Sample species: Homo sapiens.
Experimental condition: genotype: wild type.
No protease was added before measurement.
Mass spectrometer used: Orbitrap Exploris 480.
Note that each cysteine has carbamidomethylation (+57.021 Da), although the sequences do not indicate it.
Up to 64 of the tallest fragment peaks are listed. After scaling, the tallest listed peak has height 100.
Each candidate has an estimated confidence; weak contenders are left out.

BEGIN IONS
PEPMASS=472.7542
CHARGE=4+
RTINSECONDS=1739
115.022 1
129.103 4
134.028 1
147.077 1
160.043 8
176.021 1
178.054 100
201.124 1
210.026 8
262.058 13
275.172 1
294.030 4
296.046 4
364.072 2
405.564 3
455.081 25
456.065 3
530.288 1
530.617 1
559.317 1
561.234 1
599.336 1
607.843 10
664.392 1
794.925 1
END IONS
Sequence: ADICTLPDTEKQIKKQ - fairly high, 90%
Chemical formula: C80H138N22O28S
Calculated monoisotopic mass: 1886.9772 Da
Error: +5.6 ppm
Explained intensity: 10%
Protein match: Albumin (ALB, P02769)
Protein positions: 534-549
Taxon: Bos taurus
Residues the ladder does not order: A1-I3, C4-T5, D8-K14
Annotated peaks: y10^2 607.843, y10^3 405.564, y13^3 530.288, y1 147.077, y2 275.172, b5 561.234, y9^2 559.317, y13^2 794.925